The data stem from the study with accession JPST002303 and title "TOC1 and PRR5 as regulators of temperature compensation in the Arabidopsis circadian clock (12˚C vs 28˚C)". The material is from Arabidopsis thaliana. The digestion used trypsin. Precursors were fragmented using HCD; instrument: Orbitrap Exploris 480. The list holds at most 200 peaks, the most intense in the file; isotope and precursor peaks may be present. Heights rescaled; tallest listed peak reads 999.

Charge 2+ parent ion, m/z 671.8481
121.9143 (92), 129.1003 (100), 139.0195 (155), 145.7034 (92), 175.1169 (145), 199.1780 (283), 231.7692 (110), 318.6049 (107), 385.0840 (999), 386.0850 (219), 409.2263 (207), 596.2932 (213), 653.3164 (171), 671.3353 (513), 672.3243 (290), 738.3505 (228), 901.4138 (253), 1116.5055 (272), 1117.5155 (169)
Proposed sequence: LLSQYSQNPHR [0.99]
Modified residues: none
Formula: C58H91N19O18
Share of listed intensity explained: 34%
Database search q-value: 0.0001
Observed mass: 1341.682 Da
Peaks accounted for: 199.1780 a2, 1116.5055 y9, 901.4138 y7, 738.3505 y6, 409.2263 y3, 1117.5155 y9 13C, 175.1169 y1